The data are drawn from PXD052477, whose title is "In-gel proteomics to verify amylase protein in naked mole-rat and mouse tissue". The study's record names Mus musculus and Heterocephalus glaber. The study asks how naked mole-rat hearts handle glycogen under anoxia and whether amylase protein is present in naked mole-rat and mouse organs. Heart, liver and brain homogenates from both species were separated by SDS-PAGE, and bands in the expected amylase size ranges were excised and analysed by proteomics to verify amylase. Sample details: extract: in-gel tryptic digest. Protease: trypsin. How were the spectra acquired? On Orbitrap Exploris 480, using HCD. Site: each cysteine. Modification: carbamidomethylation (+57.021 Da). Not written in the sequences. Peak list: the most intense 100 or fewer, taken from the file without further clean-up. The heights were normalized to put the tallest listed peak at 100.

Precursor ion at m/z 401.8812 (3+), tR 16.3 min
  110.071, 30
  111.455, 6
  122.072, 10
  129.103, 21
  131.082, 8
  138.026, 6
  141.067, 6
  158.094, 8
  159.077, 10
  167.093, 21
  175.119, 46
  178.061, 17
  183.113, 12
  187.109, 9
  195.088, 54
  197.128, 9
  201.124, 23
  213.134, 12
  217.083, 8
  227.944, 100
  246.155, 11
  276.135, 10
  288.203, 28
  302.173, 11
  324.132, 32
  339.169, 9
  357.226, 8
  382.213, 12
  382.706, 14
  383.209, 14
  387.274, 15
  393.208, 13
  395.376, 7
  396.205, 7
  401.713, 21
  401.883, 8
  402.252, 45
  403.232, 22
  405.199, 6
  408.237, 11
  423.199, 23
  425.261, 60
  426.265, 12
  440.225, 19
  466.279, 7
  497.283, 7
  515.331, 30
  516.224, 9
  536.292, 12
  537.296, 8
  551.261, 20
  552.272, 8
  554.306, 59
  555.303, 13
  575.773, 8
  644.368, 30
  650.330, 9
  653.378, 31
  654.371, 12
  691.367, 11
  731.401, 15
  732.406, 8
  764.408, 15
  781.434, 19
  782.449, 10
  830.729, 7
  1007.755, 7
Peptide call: GHEVQVEHIR - 99%
Modified residues: none
Elemental formula: C51H82N18O16
Theoretical neutral mass: 1202.6156 Da
Share of listed intensity explained: 47%
Bonds covered: 8 of 9
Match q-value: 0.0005
Protein: Carboxymethylenebutenolidase homolog (Cmbl, G5B709)
Precursor neutral mass: 1202.622 Da
Specificity: one end was not made by the enzyme
Residues the ladder does not order: G1-H2
Annotated peaks: 425.261 y3, 554.306 y4, 195.088 b2, 175.119 y1, 324.132 b3, 653.378 y5, 110.071 immonium H, 288.203 y2, 423.199 b4, 167.093 a2, 551.261 b5, 781.434 y6, 764.408 y6-NH3, 382.706 y6-NH3++, 426.265 y3 isotope, 213.134 y3++, 382.213 y6-H2O++, 536.292 y4-H2O, 408.237 y3-NH3, 276.135 b5++, 650.330 b6, 401.883 precursor+++, 537.296 y4-H2O isotope, 158.094 y1-NH3, 396.205 precursor-NH3+++